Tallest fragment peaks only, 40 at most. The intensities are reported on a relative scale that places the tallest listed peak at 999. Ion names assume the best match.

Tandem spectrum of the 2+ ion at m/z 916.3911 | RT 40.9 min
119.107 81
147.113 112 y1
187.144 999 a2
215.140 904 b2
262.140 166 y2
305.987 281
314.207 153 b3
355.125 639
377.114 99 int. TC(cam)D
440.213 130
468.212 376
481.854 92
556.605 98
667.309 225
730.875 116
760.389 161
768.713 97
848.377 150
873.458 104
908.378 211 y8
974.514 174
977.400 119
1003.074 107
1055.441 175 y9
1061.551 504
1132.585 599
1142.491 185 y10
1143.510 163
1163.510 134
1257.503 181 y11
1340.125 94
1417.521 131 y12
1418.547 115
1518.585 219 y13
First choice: TLVTC(cam)DSFGSHYSN(deam)DK - fairly confident, 95%
Modified residues: carbamidomethylation on C5 and deamidation on N14; Theoretical neutral mass: 1830.7730 Da; Error: -2.9 ppm; Explained intensity: 44%; Source protein: Oxidoreductase (CD630_16230, Q186H7); Neutral mass: 1830.768 Da; Residues the ladder does not order: T1-L2, G9-N14

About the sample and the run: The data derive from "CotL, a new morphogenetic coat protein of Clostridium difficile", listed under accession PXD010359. Species: Clostridioides difficile 630. The sample: strain: 630; material: spores; extract: total spore proteins, urea 8 M. Enzyme: trypsin. Precursors were fragmented using HCD; instrument: Q Exactive HF.